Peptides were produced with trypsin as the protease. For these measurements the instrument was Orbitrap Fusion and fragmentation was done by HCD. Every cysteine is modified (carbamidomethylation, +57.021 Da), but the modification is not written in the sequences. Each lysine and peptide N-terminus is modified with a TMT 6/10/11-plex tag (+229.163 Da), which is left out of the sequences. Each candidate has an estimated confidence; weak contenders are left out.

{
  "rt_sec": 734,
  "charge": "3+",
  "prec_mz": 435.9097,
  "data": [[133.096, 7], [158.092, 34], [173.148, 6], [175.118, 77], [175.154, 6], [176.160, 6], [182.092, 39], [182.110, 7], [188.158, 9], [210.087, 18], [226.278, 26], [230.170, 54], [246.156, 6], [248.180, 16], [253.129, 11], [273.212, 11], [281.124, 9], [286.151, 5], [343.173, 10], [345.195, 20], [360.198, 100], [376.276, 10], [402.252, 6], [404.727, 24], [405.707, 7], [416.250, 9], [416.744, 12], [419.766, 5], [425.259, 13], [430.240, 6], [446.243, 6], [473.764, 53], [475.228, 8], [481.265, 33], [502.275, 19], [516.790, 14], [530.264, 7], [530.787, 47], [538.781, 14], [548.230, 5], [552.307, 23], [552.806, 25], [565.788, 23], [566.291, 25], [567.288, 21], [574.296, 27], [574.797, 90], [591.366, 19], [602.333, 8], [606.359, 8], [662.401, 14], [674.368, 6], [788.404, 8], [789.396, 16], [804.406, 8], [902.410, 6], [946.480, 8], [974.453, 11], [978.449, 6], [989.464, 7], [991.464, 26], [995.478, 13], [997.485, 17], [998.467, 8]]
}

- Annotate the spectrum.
  175.118: y1 +R, 246.156: y2 +A, 360.198: y4 +GG, 475.228: y5 +D, 416.744: y6 2+ +K, 481.265: y7 2+ +E, 345.195: b1 +D, 416.250: b3 2+ +EK, 473.764: b4 2+ +D, 502.275: b5 2+ +G, 530.787: b6 2+ +G, 158.092: y1-NH3, 286.151: y3-NH3, 343.173: y4-NH3, 446.243: a2, 602.333: EKD internal, 230.170: cleaved tag

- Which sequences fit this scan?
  {"DEKDGGAR": "99%"}

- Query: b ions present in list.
  b1, b3, b4, b5 and b6.

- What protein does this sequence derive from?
  G patch domain-containing protein 4 (GPATCH4, Q5T3I0), residues 396 to 403.

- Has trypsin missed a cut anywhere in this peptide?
  The count is 1, after K3.